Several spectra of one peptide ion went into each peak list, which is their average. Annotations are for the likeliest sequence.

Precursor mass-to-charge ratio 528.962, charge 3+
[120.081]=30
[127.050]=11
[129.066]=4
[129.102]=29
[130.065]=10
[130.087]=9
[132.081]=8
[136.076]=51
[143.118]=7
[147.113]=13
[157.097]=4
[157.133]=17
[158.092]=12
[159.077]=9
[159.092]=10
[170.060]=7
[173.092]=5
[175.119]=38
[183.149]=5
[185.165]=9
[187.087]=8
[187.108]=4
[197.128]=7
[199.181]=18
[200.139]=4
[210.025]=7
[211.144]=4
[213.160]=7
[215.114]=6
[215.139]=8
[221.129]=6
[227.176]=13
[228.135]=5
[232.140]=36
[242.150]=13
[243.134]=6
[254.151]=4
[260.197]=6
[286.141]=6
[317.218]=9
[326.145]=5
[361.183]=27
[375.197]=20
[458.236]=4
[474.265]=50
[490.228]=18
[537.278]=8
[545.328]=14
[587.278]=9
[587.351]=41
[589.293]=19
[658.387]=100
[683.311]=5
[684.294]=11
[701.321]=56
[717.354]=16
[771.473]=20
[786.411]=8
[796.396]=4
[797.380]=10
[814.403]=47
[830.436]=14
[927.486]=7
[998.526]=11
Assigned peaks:
- 658.387: y6
- 701.321: b7
- 474.265: y4
- 814.403: b8
- 587.351: y5
- 175.119: y1
- 232.140: y2
- 361.183: y3
- 771.473: y7
- 199.181: internal LL-CO
- 227.176: internal LL
- 158.092: y1-NH3
- 998.526: b10
- 684.294: b7-NH3
- 797.380: b8-NH3
- 587.278: b6
- 159.077: internal TG
- 786.411: a8
- 215.139: internal LE-CO
- 927.486: b9
- 215.114: y2-NH3
- 243.134: internal LE
- 228.135: internal NL
- 683.311: b7-H2O
- 200.139: internal NL-CO
- 458.236: b5
- 796.396: b8-H2O
Potential peptides: {"KGNTGENLLALLEGR": "99%"}
PTMs: none; Elemental formula: C67H117N21O23; Bonds covered: 10 of 14; Protein match: Small ribosomal subunit protein uS4 (rpsD, P0A7V8); Location: 83-97; Residues whose order the peaks leave open: K1-G5

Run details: Material from Escherichia coli was analysed. Precursors were fragmented using HCD.